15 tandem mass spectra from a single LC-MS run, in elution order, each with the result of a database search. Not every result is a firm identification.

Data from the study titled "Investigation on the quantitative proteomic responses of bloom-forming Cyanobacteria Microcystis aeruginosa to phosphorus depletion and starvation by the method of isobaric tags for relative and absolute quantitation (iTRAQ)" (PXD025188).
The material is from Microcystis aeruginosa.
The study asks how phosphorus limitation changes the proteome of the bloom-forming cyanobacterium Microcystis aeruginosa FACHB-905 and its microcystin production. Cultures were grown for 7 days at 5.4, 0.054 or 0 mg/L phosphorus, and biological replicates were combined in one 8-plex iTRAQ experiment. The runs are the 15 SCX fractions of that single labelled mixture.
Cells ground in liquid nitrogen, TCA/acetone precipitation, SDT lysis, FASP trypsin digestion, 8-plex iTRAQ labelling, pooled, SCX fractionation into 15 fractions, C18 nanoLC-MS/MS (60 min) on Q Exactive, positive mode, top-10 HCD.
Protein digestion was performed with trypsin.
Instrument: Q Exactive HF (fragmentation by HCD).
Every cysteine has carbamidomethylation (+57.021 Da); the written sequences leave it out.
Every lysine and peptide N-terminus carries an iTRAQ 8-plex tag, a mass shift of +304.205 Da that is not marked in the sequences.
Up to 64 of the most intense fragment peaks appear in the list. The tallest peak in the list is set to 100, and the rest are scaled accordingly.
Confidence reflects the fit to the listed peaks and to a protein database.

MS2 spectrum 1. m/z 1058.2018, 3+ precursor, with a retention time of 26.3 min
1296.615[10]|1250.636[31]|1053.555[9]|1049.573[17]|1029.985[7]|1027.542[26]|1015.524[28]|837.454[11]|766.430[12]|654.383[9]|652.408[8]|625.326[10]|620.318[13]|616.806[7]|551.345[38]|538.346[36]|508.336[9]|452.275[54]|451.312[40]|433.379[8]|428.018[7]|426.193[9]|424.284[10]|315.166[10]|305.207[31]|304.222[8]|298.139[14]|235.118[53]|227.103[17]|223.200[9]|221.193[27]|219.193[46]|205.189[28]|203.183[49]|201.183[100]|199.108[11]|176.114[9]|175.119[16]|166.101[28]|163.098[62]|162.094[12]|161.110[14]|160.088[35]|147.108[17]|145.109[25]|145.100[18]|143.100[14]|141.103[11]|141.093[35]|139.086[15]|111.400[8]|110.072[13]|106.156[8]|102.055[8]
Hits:
  FVTNASEQGGVTPEAQPHSFQDSK as its M+3 isotope: possible, 40%
  FVTNASEQ(+0.98)GGVTPEAQPHSFQDSK as its M+2 isotope: possible, 40%
  FVTNASEQGGVTPEAQ(+0.98)PHSFQDSK as its M+2 isotope: unlikely, 5%
The 1 Da shift has two readings: isotope or deamidation.
Ions assigned for the leading candidate:
102.055 → E immonium
110.072 → H immonium
298.139 → int PEA
315.166 → int VTN
424.284 → a1
426.193 → int PEAQ
451.312 → y1
452.275 → b1
538.346 → y2
551.345 → b2
616.806 → y8-NH3²⁺
625.326 → y8²⁺
652.408 → b3
766.430 → b4
1015.524 → y6
1053.555 → b7

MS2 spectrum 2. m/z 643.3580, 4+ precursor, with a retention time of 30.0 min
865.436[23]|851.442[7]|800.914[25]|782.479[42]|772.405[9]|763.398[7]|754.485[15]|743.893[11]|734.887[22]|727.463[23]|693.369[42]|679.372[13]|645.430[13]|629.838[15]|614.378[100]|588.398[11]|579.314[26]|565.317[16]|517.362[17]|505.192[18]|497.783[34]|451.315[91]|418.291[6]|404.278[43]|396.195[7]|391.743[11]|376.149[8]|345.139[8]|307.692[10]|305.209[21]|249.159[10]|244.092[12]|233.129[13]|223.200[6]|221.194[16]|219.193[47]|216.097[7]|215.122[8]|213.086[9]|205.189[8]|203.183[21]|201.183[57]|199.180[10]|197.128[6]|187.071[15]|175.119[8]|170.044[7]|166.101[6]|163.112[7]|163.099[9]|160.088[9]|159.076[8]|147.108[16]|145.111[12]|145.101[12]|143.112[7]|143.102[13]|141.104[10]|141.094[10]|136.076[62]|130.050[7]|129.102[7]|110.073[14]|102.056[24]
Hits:
  VIAGHPDYEVTGGEIIYK as its M+1 isotope: confident, 99%
Modifications: only the fixed ones; Elemental formula: C104[13C]14H185N27[15N]2O34; Monoisotopic mass: 2568.4049 Da; Backbone bonds with an ion: 14 of 17
Ions assigned:
110.073 → H immonium
136.076 → Y immonium
159.076 → int TG
187.071 → int GE
213.086 → int PD
216.097 → int TGG
244.092 → int GGE
305.209 → whole tag
307.692 → y2²⁺
345.139 → int TGGE
376.149 → int PDY
391.743 → b5²⁺
404.278 → b1
451.315 → y1
497.783 → b7²⁺
505.192 → int PDYE
517.362 → b2
579.314 → b8²⁺
588.398 → b3
614.378 → y2
693.369 → b10²⁺
727.463 → y3
734.887 → b11-H2O²⁺
743.893 → b11²⁺
754.485 → a5
763.398 → b12-H2O²⁺
772.405 → b12²⁺
782.479 → b5
800.914 → b13²⁺
865.436 → b14²⁺

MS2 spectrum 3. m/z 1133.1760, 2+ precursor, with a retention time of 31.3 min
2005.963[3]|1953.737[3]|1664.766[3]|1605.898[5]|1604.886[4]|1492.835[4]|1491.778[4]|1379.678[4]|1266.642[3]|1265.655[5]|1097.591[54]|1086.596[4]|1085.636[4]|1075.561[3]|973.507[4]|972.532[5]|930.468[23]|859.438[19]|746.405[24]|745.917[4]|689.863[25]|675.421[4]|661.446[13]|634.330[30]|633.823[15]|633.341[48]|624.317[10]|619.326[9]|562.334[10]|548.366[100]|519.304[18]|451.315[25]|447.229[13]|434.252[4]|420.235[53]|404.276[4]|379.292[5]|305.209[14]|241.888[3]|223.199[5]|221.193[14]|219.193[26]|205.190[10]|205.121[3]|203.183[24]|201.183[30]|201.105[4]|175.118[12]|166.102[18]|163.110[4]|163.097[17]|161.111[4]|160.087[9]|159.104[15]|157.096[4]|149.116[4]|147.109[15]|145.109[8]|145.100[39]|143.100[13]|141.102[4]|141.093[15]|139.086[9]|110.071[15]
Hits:
  DVNPQ(+0.98)APTHILIIPK: probable, 85%
  DVN(+0.98)PQAPTHILIIPK: unlikely, 10%
These differ only in where the modification sits.
Modifications: deamidation on Q5; Elemental formula: C90[13C]14H173N25[15N]2O28; Monoisotopic mass: 2264.3354 Da; Backbone bonds with an ion: 11 of 14
Ions assigned for the leading candidate:
110.071 → H immonium
305.209 → whole tag
420.235 → b1
451.315 → y1
519.304 → b2
548.366 → y2
562.334 → int PTHIL
624.317 → b9-H2O²⁺
633.341 → b3
661.446 → y3
689.863 → b10²⁺
746.405 → b11²⁺
859.438 → b5
930.468 → b6
1265.655 → b9
1491.778 → b11
1604.886 → b12
1605.898 → b12+i

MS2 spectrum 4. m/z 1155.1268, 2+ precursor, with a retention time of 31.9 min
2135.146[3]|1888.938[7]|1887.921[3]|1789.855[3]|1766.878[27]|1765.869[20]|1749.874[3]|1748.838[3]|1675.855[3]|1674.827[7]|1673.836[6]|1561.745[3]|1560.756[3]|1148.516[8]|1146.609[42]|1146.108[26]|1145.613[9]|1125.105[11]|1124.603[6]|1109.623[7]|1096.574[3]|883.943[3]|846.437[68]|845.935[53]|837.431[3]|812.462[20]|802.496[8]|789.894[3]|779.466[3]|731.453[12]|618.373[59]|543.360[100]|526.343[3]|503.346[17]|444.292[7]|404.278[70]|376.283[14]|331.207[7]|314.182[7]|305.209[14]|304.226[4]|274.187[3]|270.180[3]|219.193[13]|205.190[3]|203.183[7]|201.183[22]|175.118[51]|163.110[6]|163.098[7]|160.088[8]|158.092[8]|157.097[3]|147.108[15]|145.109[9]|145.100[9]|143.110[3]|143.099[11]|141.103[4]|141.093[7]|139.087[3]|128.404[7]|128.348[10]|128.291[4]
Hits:
  VVDIASYQCRPGDVIGVR as its M+1 isotope: probable, 90%
  VVDIASYQ(+0.98)CRPGDVIGVR: unlikely, 10%
The 1 Da shift has two readings: isotope or deamidation.
Modifications: only the fixed ones; Elemental formula: C93[13C]7H166N29[15N]O30S; Monoisotopic mass: 2307.2312 Da; Backbone bonds with an ion: 11 of 17
Ions assigned for the leading candidate:
157.097 → int GV
158.092 → y1-NH3
175.118 → y1
270.180 → int VIG
274.187 → y2
305.209 → whole tag
314.182 → y3-NH3
331.207 → y3
376.283 → a1
404.278 → b1
444.292 → y4
503.346 → b2
526.343 → y5-NH3
543.360 → y5
618.373 → b3
731.453 → b4
802.496 → b5
812.462 → y8
837.431 → y15-NH3²⁺
845.935 → y15²⁺
846.437 → y15²⁺+i
1145.613 → p-H2O²⁺
1146.108 → p-NH3²⁺
1146.609 → p-NH3²⁺+i
1560.756 → y14-NH3
1673.836 → y15-NH3
1674.827 → y15-NH3+i
1748.838 → b13-NH3
1765.869 → b13
1766.878 → b13+i
1887.921 → y17-NH3
1888.938 → y17-NH3+i

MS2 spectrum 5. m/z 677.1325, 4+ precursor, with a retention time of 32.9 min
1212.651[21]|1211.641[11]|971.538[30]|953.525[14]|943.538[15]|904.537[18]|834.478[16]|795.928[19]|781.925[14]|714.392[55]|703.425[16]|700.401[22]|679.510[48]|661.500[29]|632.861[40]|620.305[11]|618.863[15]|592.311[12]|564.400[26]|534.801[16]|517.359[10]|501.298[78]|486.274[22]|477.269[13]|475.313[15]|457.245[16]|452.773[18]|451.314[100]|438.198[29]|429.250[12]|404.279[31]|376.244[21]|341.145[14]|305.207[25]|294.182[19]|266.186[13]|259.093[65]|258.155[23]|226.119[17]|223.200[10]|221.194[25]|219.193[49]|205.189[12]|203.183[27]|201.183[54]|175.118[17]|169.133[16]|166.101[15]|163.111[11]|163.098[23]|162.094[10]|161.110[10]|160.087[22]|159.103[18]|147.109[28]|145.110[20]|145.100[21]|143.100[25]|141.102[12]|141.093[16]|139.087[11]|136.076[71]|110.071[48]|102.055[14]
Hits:
  VLETSHPPVYYLPPQDIK as its M+1 isotope: confident, 99%
Modifications: only the fixed ones; Elemental formula: C113[13C]14H198N28[15N]2O34; Monoisotopic mass: 2703.5097 Da; Backbone bonds with an ion: 12 of 17
Ions assigned:
102.055 → E immonium
110.071 → H immonium
136.076 → Y immonium
294.182 → int PPV
341.145 → int PQD
404.279 → b1
438.198 → int PPQD
451.314 → y1
452.773 → y5²⁺
457.245 → int PPVY
477.269 → b6-H2O²⁺
486.274 → b6²⁺
501.298 → y6²⁺
517.359 → b2
534.801 → b7²⁺
564.400 → y2
620.305 → int PPVYY
632.861 → b9²⁺
714.392 → b10²⁺
795.928 → b11²⁺
834.478 → b5
904.537 → y5
953.525 → b6-H2O
971.538 → b6

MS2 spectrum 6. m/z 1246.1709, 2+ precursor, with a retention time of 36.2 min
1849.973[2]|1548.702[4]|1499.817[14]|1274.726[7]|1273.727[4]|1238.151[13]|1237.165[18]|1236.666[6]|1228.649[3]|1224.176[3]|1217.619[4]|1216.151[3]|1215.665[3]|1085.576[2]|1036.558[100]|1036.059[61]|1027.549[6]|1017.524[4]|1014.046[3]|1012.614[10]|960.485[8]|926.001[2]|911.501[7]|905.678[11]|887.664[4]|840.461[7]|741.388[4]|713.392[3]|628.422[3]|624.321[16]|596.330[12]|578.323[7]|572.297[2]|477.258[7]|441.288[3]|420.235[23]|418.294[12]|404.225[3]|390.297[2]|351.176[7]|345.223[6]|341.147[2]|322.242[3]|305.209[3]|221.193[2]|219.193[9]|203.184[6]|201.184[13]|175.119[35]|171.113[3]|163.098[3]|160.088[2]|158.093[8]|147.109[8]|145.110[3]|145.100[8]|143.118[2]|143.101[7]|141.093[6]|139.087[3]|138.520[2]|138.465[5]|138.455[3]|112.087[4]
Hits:
  DGFPNRPENFPTSVGLIGLR as its M+1 isotope: confident, 99%
Modifications: only the fixed ones; Elemental formula: C105[13C]7H176N31[15N]O32; Monoisotopic mass: 2489.3334 Da; Backbone bonds with an ion: 10 of 19
Ions assigned:
112.087 → R-NH3 immonium
143.118 → int GL-CO
158.093 → y1-NH3
171.113 → int GL
175.119 → y1
341.147 → int PEN
345.223 → y3
420.235 → b1
441.288 → y4-NH3
477.258 → b2
596.330 → a3
624.321 → b3
628.422 → y6
960.485 → b15²⁺
1012.614 → y10
1027.549 → y19-NH3²⁺
1036.059 → y19²⁺
1036.558 → y19²⁺+i
1217.619 → b8
1236.666 → p-H2O²⁺
1237.165 → p-NH3²⁺
1273.727 → y12
1274.726 → y12+i
1499.817 → y14
1849.973 → y17-NH3

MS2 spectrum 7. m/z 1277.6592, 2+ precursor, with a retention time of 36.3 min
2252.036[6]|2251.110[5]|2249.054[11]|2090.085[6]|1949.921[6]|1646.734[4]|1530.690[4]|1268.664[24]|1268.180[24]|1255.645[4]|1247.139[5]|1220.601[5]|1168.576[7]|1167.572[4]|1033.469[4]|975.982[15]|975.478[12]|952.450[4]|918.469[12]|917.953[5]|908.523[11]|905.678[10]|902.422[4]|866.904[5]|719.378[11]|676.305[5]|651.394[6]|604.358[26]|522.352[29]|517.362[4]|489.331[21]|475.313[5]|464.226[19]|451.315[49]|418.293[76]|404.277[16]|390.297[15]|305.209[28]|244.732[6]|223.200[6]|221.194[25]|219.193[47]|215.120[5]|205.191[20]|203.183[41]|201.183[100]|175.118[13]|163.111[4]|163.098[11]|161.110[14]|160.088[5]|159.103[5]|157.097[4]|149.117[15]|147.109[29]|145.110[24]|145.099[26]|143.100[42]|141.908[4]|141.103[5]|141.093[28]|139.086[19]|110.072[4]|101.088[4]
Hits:
  IAN(+0.98)DTERDFFMSAVEAK as its M+1 isotope: probable, 90%
Modifications: deamidation on N3; Elemental formula: C98[13C]14H177N27[15N]2O36S; Monoisotopic mass: 2552.3042 Da; Backbone bonds with an ion: 11 of 16
Ions assigned:
305.209 → whole tag
390.297 → a1
418.293 → b1
451.315 → y1
489.331 → b2
522.352 → y2
604.358 → b3
651.394 → y3
719.378 → b4
866.904 → b12²⁺
902.422 → b13²⁺
908.523 → y6
917.953 → y13²⁺
975.478 → y14²⁺
975.982 → y14²⁺+i
1220.601 → b8
1949.921 → y14

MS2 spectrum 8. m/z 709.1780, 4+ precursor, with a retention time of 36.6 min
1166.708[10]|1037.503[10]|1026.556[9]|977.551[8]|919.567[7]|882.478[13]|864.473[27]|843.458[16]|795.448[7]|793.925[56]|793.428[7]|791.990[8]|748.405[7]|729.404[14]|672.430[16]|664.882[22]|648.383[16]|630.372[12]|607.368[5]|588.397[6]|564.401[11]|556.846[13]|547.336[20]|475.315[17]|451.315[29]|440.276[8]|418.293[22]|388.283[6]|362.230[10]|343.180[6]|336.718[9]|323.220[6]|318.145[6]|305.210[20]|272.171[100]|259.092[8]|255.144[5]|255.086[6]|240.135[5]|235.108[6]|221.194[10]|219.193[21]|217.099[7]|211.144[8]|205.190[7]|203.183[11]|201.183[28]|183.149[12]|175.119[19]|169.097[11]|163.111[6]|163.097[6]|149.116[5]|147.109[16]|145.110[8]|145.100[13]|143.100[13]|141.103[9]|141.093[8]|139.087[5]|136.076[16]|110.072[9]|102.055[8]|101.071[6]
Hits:
  IETFSLPAAKPITYQLK as its M+1 isotope: confident, 99%
Modifications: only the fixed ones; Elemental formula: C112[13C]21H218N29[15N]3O34; Monoisotopic mass: 2831.6929 Da; Backbone bonds with an ion: 9 of 16
Ions assigned:
101.071 → Q immonium
102.055 → E immonium
136.076 → Y immonium
240.135 → int PAA
305.210 → whole tag
418.293 → b1
451.315 → y1
547.336 → b2
564.401 → y2
630.372 → b3-H2O
648.383 → b3
672.430 → int PAAK
795.448 → b4
864.473 → b5-H2O
882.478 → b5
919.567 → y11²⁺
977.551 → b6-H2O
1166.708 → y7

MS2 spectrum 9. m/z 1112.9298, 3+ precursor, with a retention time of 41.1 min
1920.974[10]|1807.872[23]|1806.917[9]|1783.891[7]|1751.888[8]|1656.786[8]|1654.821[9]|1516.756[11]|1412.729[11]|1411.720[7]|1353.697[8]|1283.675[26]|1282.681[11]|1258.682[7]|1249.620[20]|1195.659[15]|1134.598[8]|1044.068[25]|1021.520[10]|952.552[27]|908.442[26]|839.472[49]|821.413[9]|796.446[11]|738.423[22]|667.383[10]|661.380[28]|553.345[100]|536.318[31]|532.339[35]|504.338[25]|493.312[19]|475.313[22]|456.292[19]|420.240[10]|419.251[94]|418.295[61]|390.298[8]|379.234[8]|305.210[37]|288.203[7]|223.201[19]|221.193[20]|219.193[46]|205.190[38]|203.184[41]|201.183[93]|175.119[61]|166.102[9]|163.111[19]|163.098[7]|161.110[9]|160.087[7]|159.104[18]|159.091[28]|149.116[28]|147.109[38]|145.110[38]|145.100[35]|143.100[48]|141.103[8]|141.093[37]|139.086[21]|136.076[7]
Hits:
  NIECSIIDKGWESGWITANPPAIR as its M+1 isotope: confident, 99%
Modifications: only the fixed ones; Elemental formula: C135[13C]14H235N39[15N]2O43S; Monoisotopic mass: 3334.7594 Da; Backbone bonds with an ion: 20 of 23
Ions assigned:
159.091 → W immonium
175.119 → y1
288.203 → y2
305.210 → whole tag
379.234 → int PPAI
419.251 → b1
420.240 → y8²⁺
456.292 → y4
504.338 → a2
532.339 → b2
536.318 → y5-NH3
553.345 → y5
661.380 → b3
667.383 → y6
738.423 → y7
821.413 → b4
839.472 → y8
908.442 → b5
952.552 → y9
1021.520 → b6
1044.068 → y16²⁺
1134.598 → b7
1195.659 → y11
1249.620 → b8
1282.681 → y12
1283.675 → y12+i
1411.720 → y13
1412.729 → y13+i
1654.821 → y15

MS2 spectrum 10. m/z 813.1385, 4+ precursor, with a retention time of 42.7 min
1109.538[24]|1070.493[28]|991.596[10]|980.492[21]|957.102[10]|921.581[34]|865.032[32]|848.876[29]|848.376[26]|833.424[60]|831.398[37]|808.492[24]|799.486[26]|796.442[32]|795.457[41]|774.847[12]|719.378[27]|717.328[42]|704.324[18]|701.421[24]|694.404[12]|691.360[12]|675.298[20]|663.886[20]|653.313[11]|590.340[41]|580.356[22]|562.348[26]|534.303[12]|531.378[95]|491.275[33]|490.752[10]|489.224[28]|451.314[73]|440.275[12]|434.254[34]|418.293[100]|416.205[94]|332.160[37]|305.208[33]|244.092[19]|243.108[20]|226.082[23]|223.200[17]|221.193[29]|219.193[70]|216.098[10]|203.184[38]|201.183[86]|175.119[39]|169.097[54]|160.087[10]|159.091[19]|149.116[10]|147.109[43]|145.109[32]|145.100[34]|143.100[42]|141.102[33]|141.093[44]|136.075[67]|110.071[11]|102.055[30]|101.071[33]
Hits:
  EGVENFEPAYLFDEGSTIDWRPCGR as its M+1 isotope: confident, 99%
Modifications: only the fixed ones; Elemental formula: C137[13C]7H210N37[15N]O46S; Monoisotopic mass: 3247.5187 Da; Backbone bonds with an ion: 13 of 24
Ions assigned:
102.055 → E immonium
136.075 → Y immonium
159.091 → W immonium
175.119 → y1
305.208 → whole tag
332.160 → int PAY
416.205 → y6²⁺
434.254 → b1
489.224 → y4
491.275 → b2
562.348 → a3
590.340 → b3
717.328 → y12²⁺
719.378 → b4
774.847 → y13²⁺
831.398 → y6
833.424 → b5
848.376 → y14²⁺
848.876 → y14²⁺+i
980.492 → b6
1070.493 → y18²⁺
1109.538 → b7

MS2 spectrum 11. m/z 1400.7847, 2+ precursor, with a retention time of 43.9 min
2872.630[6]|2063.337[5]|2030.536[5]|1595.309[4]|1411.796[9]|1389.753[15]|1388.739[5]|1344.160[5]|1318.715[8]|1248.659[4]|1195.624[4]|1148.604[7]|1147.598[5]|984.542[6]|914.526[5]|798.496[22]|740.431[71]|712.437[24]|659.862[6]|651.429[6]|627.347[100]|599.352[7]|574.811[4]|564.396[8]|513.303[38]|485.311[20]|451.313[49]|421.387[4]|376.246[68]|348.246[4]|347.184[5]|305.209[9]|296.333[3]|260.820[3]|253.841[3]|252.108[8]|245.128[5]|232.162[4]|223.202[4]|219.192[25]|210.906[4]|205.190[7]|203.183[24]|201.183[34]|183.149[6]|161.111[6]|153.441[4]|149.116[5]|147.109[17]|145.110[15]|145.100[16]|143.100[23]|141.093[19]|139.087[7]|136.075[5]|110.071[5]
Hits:
  AHNLPFYVAAPLSTVDFSLK as its M+2 isotope: confident, 99%
Modifications: only the fixed ones; Elemental formula: C118[13C]14H204N30[15N]2O34; Monoisotopic mass: 2797.5628 Da; Backbone bonds with an ion: 11 of 19
Ions assigned:
110.071 → H immonium
136.075 → Y immonium
245.128 → int PF
252.108 → int HN
305.209 → whole tag
348.246 → a1
376.246 → b1
451.313 → y1
485.311 → a2
513.303 → b2
564.396 → y2
599.352 → a3
627.347 → b3
651.429 → y3
712.437 → a4
740.431 → b4
798.496 → y4
984.542 → b6
1147.598 → b7
1148.604 → b7+i
1388.739 → b10
1389.753 → b10+i

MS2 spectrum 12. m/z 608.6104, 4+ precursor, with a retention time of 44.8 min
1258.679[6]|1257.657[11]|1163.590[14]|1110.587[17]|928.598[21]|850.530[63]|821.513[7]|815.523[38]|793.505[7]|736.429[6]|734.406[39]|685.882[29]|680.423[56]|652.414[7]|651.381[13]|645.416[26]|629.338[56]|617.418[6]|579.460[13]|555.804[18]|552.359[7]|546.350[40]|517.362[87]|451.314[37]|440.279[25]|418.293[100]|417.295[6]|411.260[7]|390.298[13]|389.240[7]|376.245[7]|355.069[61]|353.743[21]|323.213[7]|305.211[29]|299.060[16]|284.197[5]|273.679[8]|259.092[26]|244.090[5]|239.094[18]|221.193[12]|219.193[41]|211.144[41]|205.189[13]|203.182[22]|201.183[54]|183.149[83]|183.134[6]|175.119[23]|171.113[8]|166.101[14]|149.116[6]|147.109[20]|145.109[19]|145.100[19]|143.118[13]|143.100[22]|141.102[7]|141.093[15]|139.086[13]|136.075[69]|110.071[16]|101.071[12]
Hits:
  IVYLGLPLFSSDDVKR as its M+1 isotope: confident, 99%
Modifications: only the fixed ones; Elemental formula: C99[13C]14H184N26[15N]2O30; Monoisotopic mass: 2429.4144 Da; Backbone bonds with an ion: 12 of 15
Ions assigned:
136.075 → Y immonium
143.118 → int LG-CO
171.113 → int LG
175.119 → y1
183.149 → int LP-CO
211.144 → int LP
284.197 → int LGL
305.211 → whole tag
353.743 → y3²⁺
390.298 → a1
411.260 → y4²⁺
418.293 → b1
517.362 → b2
555.804 → y7²⁺
629.338 → y8²⁺
680.423 → b3
685.882 → y9²⁺
734.406 → y10²⁺
793.505 → b4
821.513 → y4
850.530 → b5
1110.587 → y7
1257.657 → y8

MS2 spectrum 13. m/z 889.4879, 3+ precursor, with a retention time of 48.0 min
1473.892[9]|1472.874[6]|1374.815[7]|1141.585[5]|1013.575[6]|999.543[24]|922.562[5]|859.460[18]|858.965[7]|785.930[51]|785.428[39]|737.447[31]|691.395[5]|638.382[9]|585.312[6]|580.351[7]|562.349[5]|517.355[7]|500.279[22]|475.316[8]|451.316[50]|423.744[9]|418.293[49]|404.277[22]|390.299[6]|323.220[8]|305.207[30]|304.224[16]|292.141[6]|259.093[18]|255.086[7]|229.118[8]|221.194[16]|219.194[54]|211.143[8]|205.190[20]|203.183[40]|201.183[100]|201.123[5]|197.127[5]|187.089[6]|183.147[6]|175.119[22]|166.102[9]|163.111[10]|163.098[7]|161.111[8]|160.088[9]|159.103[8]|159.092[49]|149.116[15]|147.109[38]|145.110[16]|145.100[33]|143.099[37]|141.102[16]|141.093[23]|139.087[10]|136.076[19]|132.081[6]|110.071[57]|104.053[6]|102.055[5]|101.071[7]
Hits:
  LGYVIATDLDIWPGHQEK as its M+3 isotope: possible, 60%
Ions assigned:
101.071 → Q immonium
102.055 → E immonium
110.071 → H immonium
136.076 → Y immonium
159.092 → W immonium
292.141 → int PGH
390.299 → a1
418.293 → b1
451.316 → y1
475.316 → b2
500.279 → y6²⁺
562.349 → y2-H2O
580.351 → y2
638.382 → b3
691.395 → y3-NH3
737.447 → b4
999.543 → y6

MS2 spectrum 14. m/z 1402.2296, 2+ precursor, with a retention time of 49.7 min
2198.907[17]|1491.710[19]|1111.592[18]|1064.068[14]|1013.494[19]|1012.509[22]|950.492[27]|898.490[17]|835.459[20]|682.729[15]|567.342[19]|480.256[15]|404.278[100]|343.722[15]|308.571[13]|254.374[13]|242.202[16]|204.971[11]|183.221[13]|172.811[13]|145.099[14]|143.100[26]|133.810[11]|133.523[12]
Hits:
  VYTTENVLSPTDLDDLIEAAYR as its M+1 isotope: probable, 90%
Modifications: only the fixed ones; Elemental formula: C117[13C]7H196N29[15N]O43; Monoisotopic mass: 2801.4278 Da; Backbone bonds with an ion: 9 of 21
Ions assigned:
404.278 → b1
480.256 → y4
567.342 → b2
835.459 → y7
898.490 → b5
950.492 → y8
1012.509 → b6
1111.592 → b7
1491.710 → y13

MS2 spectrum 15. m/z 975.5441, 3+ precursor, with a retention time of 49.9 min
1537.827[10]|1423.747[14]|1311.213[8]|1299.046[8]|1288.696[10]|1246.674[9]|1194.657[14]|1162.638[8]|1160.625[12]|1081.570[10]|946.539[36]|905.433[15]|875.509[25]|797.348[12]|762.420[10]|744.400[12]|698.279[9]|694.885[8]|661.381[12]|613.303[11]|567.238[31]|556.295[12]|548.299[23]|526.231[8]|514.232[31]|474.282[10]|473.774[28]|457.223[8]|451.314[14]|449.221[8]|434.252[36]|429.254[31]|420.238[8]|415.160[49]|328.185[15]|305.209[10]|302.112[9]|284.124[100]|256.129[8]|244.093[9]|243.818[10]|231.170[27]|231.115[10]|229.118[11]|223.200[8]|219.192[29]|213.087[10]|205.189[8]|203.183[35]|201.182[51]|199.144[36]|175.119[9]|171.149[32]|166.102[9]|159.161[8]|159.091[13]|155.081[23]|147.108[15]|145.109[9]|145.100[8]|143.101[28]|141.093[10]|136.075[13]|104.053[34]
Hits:
  ENITLAVDQVLTQLSEEERK as its M+1 isotope: probable, 95%
Modifications: only the fixed ones; Elemental formula: C112[13C]14H215N33[15N]2O43; Monoisotopic mass: 2922.6123 Da; Backbone bonds with an ion: 12 of 19
Ions assigned:
305.209 → whole tag
434.252 → b1
451.314 → y1
548.299 → b2
661.381 → b3
744.400 → b4-H2O
762.420 → b4
875.509 → b5
946.539 → b6
1081.570 → y6
1160.625 → b8
1194.657 → y7
1288.696 → b9
1423.747 → y9